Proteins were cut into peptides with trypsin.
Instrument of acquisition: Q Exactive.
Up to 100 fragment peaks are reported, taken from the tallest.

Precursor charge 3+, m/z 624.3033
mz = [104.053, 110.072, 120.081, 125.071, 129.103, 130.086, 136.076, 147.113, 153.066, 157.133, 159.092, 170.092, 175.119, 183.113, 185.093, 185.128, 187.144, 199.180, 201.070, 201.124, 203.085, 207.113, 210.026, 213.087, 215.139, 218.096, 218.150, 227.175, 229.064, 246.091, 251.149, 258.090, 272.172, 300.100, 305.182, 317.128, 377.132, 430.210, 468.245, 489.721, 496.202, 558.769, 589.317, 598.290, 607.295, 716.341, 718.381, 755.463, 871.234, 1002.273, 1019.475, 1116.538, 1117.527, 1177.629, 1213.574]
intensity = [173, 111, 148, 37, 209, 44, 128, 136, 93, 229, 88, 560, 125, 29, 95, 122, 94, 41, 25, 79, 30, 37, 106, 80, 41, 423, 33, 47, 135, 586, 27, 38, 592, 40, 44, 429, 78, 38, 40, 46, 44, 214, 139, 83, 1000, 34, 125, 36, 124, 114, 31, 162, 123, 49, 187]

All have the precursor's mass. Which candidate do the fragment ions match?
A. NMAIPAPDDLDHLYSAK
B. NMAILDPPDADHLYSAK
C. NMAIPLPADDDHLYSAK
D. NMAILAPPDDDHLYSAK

B, namely NMAILDPPDADHLYSAK. Matching b and y ions: 9 for A, 13 for B, 8 for C and 8 for D.

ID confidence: 0.99
Annotated peaks: 147.113 y1, 218.150 y2, 305.182 y3, 468.245 y4, 718.381 y6, 1019.475 y9, 1116.538 y10, 558.769 y10++, 1213.574 y11, 607.295 y11++, 246.091 b2, 317.128 b3, 430.210 b4, 129.103 y1-H2O, 130.086 y1-NH3, 201.124 y2-NH3, 598.290 y11-H2O++, 229.064 b2-NH3, 300.100 b3-NH3, 218.096 a2, 157.133 internal AI-CO, 185.093 internal DP-CO, 185.128 internal AI, 199.180 internal IL-CO, 203.085 internal MA, 213.087 internal DP, 227.175 internal IL, 251.149 internal HL, 496.202 internal PPDAD, 104.053 immonium M, 110.072 immonium H, 136.076 immonium Y